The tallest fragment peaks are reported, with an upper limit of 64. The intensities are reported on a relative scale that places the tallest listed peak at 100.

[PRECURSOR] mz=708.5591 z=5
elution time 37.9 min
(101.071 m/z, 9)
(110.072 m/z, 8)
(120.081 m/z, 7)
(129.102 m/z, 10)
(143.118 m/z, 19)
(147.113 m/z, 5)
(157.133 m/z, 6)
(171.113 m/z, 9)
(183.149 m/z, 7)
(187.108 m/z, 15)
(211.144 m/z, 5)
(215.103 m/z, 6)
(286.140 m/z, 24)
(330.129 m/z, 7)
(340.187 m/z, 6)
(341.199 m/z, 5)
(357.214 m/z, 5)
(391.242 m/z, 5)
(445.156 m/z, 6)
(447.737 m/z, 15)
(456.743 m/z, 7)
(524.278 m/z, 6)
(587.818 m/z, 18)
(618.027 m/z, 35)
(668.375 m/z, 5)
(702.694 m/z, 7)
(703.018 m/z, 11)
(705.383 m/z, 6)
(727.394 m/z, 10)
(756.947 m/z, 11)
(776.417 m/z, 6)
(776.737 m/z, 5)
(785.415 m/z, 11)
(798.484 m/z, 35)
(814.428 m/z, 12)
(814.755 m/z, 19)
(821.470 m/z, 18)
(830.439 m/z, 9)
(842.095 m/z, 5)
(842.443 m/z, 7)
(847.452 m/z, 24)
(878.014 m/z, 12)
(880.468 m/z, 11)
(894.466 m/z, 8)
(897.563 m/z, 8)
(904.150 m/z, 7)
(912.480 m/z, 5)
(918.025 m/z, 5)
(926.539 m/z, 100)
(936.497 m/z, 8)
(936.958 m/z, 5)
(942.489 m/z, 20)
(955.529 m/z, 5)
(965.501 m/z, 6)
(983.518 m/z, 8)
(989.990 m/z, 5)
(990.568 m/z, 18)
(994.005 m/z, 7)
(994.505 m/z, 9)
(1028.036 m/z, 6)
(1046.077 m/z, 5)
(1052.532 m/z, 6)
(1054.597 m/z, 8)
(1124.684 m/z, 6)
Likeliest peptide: GLDVDDVDAVVNFELPRDPEDYVHRIGRTAR
ID confidence: 90%
Mods: none | Chemical formula: C153H240N46O51 | Calculated monoisotopic mass: 3537.7601 Da | Precursor mass error: -0.3 ppm | Bonds covered: 10 of 30 | Neutral mass: 3537.759 Da
Assigned peaks: y21(3+) = 847.452, b3 = 286.140, y24(3+) = 942.489, a2 = 143.118, y20(3+) = 814.428, y22(3+) = 880.468, y13(2+) = 785.415, y18(3+) = 727.394, b2 = 171.113, Imm-H = 110.072, y23(3+) = 904.150, Imm-F = 120.081, int DVD = 330.129, int ELP = 340.187, int DVDD = 445.156, y19(3+) = 776.417, y15-NH3(2+) = 912.480
Further peaks fit a co-eluting peptide: ESVKSPVQGAPLEFQLNLVPVRDALK/4 at m/z 709.40, with y1 = 147.113, y7 = 798.484, y8 = 897.563, b10 = 983.518, y10 = 1124.684

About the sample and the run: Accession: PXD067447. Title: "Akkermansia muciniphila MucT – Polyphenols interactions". Source organism: Akkermansia muciniphila ATCC BAA-835. Sample conditions: strain: MucT (ATCC BAA-835); material: cells; medium: basal medium; treatment: vehicle control; time: 21 h. Protein cleavage by trypsin. Fragmentation by HCD; spectra measured on Orbitrap Exploris 480.